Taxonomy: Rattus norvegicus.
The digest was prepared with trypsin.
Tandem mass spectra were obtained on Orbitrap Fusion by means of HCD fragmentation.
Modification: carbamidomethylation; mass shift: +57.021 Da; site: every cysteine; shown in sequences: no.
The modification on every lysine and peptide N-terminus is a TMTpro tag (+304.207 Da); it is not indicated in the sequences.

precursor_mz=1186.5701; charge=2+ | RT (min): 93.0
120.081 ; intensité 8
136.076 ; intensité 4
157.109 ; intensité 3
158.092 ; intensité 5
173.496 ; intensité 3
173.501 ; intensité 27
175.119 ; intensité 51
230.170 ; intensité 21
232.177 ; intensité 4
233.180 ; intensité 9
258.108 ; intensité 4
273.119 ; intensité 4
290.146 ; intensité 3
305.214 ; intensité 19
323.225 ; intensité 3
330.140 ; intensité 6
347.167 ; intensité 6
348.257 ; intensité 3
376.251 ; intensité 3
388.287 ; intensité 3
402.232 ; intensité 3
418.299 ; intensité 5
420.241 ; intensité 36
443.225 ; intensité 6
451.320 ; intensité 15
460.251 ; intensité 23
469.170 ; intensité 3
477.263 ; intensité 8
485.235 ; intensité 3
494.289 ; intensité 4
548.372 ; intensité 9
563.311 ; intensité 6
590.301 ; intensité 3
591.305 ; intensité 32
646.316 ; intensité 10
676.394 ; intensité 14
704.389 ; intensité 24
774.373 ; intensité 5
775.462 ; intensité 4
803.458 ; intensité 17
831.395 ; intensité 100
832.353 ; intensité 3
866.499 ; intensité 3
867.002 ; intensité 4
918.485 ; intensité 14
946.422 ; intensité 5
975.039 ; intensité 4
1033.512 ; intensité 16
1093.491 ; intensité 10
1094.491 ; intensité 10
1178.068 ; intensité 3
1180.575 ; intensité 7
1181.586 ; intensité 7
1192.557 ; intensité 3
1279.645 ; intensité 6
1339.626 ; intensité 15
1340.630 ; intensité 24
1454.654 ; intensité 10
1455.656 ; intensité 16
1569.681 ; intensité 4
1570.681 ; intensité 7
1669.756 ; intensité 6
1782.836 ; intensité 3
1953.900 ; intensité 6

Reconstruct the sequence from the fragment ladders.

The precursor has m/z 1186.5701 and charge 2+, which gives a neutral mass of 2371.126 Da.

Beginning at water plus a proton (19.018), read the y ions from the C-terminus:
y1 175.119: +156.101 = R
y2 290.146: +115.027 = D
y3 347.167: +57.021 = G
y4 460.251: +113.084 = L/I
y ion 646.316: +186.065 = possibly W, or A + D, or E + G
y ion 774.373: +128.057 = possibly Q, or A + G
y ion 831.395: +57.022 = G
y ion 946.422: +115.027 = D
y ion 1093.491: +147.069 = F
y ion 1192.557: +99.066 = V
y ion 1339.626: +147.069 = F
y ion 1454.654: +115.028 = D
y ion 1569.681: +115.027 = D
Delta mass, final y ion to intact peptide (MH+): 802.45 = residues left unassigned

b ions in order from the N-terminus, measured from a proton (1.007):
b1 420.241: +419.234 = D with the terminal +304.21
b2 477.263: +57.022 = G
b3 591.305: +114.042 = N
b4 704.389: +113.084 = L/I
b5 803.458: +99.069 = V
b6 918.485: +115.027 = D
b7 1033.512: +115.027 = D
b8 1180.575: +147.063 = F
b9 1279.645: +99.070 = V

These singly charged ions give only part of the sequence: DGNLVDDFVFDG<128.057><186.065>LGDR. Each L may be isoleucine.

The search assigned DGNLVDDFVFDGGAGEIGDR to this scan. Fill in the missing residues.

Gap 128.057 -> GA (128.059)
Gap 186.065 -> GE (186.064)
Total: 2371.125 Da calculated, 2371.126 Da from the precursor.

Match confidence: 99%
Labelled peaks:
175.119 → y1+ +R
290.146 → y2+ +D
347.167 → y3+ +G
460.251 → y4+ +I
646.316 → y6+ +GE
774.373 → y8+ +GA
831.395 → y9+ +G
946.422 → y10+ +D
1093.491 → y11+ +F
1192.557 → y12+ +V
1339.626 → y13+ +F
1454.654 → y14+ +D
1569.681 → y15+ +D
420.241 → b1+ +D
477.263 → b2+ +G
591.305 → b3+ +N
704.389 → b4+ +L
803.458 → b5+ +V
918.485 → b6+ +D
1033.512 → b7+ +D
1180.575 → b8+ +F
1279.645 → b9+ +V
157.109 → y1-H2O+
158.092 → y1-NH3+
273.119 → y2-NH3+
330.140 → y3-NH3+
443.225 → y4-NH3+
563.311 → a3+
676.394 → a4+
775.462 → a5+
258.108 → int. AGE
120.081 → imm F
305.214 → intact tag
1094.491 → y11+ M+1
1181.586 → b8+ M+1
1340.630 → y13+ M+1
1455.656 → y14+ M+1
1570.681 → y15+ M+1